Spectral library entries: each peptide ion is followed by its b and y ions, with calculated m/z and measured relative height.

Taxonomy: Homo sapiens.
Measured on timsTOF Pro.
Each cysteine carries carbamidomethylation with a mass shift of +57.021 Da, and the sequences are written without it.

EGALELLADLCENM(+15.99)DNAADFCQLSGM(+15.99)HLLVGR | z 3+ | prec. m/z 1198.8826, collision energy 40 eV
331.2088 ... 52 <y3>; 371.1925 ... 44 <b4>; 444.2929 ... 25 <y4>; 493.2660 ... 91 <y9 2+>; 500.2351 ... 100 <b5>
549.8080 ... 54 <y10 2+>; 557.3770 ... 58 <y5>; 613.3192 ... 66 <b6>; 693.8527 ... 54 <y12 2+>; 694.4359 ... 41 <y6>
726.4033 ... 100 <b7>; 767.3869 ... 88 <y13 2+>; 797.4404 ... 49 <b8>; 841.4713 ... 46 <y7>; 912.4673 ... 40 <b9>
952.9589 ... 21 <y17 2+>; 1010.4724 ... 47 <y18 2+>; 1025.5514 ... 21 <b10>; 1083.9901 ... 38 <y19 2+>; 1098.6089 ... 10 <y10>
1141.0116 ... 46 <y20 2+>; 1185.5820 ... 25 <b11>; 1205.5328 ... 65 <y21 2+>; 1285.5482 ... 51 <y22 2+>; 1314.6246 ... 21 <b12>
1342.0902 ... 46 <y23 2+>; 1399.6036 ... 62 <y24 2+>; 1428.6675 ... 30 <b13>; 1435.1222 ... 49 <y25 2+>; 1491.6643 ... 85 <y26 2+>
1548.2063 ... 59 <y27 2+>

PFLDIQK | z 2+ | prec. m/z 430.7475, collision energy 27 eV
245.1284 ... 85 <b2>; 275.1714 ... 37 <y2>; 358.2125 ... 49 <b3>; 388.2554 ... 90 <y3>; 473.2395 ... 81 <b4>
503.2824 ... 81 <y4>; 586.3235 ... 36 <b5>; 616.3665 ... 55 <y5>; 714.3821 ... 81 <b6>; 763.4349 ... 100 <y6>

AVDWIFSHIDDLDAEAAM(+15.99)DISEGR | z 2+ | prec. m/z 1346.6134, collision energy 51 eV
232.1404 ... 67 <y2>; 361.1830 ... 69 <y3>; 472.2191 ... 54 <b4>; 561.2991 ... 81 <y5>; 585.3031 ... 73 <b5>
823.3615 ... 100 <y7>; 1069.5465 ... 43 <b9>; 1393.6263 ... 49 <y13>

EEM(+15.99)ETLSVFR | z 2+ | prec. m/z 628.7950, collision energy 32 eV
259.0925 ... 65 <b2>; 322.1874 ... 44 <y2>; 421.2558 ... 56 <y3>; 508.2878 ... 100 <y4>; 621.3719 ... 58 <y5>
722.4196 ... 53 <y6>; 851.4622 ... 48 <y7>; 998.4976 ... 46 <y8>

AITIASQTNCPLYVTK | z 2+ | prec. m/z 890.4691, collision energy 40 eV
248.1605 ... 66 <y2>; 286.1761 ... 100 <b3>; 347.2289 ... 40 <y3>; 399.2602 ... 86 <b4>; 470.2973 ... 48 <b5>
510.2922 ... 97 <y4>; 557.3293 ... 21 <b6>; 623.3763 ... 23 <y5>; 685.3879 ... 31 <b7>; 720.4291 ... 61 <y6>
786.4356 ... 21 <b8>; 880.4597 ... 61 <y7>; 900.4785 ... 26 <b9>; 994.5026 ... 28 <y8>; 1060.5092 ... 21 <b10>
1095.5503 ... 30 <y9>; 1157.5619 ... 20 <b11>; 1223.6089 ... 4 <y10>; 1270.6460 ... 21 <b12>; 1310.6409 ... 20 <y11>
1381.6780 ... 31 <y12>; 1433.7094 ... 16 <b13>; 1494.7621 ... 14 <y13>; 1532.7777 ... 4 <b14>; 1595.8098 ... 15 <y14>